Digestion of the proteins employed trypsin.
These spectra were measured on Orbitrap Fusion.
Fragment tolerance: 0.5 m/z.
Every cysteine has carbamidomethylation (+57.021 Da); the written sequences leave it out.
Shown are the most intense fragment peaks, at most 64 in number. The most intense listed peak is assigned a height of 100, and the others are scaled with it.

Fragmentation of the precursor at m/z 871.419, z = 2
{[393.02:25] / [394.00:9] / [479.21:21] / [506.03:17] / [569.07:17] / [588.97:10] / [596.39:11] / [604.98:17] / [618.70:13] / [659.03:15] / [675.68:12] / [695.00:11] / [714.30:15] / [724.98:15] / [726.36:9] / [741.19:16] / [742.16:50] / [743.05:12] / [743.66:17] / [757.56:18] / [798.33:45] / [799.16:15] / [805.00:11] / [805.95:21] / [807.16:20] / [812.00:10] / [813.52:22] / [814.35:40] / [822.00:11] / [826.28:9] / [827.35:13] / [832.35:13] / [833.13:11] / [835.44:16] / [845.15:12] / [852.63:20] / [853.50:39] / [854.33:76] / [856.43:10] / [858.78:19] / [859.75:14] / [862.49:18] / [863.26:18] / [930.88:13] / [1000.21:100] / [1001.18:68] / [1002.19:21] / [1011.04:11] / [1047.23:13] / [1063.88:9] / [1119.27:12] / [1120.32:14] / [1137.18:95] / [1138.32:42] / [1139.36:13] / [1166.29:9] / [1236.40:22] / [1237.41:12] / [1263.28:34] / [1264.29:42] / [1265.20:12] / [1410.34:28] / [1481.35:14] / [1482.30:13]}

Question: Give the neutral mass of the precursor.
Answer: 1740.823 Da, the result of (m/z minus 1.00728) times 2.

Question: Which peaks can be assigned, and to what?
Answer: 479.21 -> y4; 695.00 -> y6 +TD; 832.35 -> y7 +H; 1000.21 -> y9 +PA; 1137.18 -> y10 +H; 569.07 -> y10^2; 1236.40 -> y11 +V; 618.70 -> y11^2; 814.35 -> y14^2 +NYL; 393.02 -> b3 +DNY; 506.03 -> b4 +L; 604.98 -> b5 +V; 742.16 -> b6 +H; 1047.23 -> b9 +PAH; 1263.28 -> b11 +TD; 1410.34 -> b12 +F; 1481.35 -> b13 +A; 798.33 -> b14^2 +N; 1119.27 -> y10-H2O; 724.98 -> b6-NH3; 1120.32 -> y10-NH3 or a10; 862.49 -> precursor-H2O^2; 394.00 -> b3 isotope; 743.05 -> b6 isotope; 1001.18 -> y9 isotope; 1138.32 -> y10 isotope; 1237.41 -> y11 isotope; 1482.30 -> b13 isotope

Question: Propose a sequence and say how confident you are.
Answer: DNYLVHPAHTDFANK - very strong, 99%

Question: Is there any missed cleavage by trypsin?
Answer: Zero.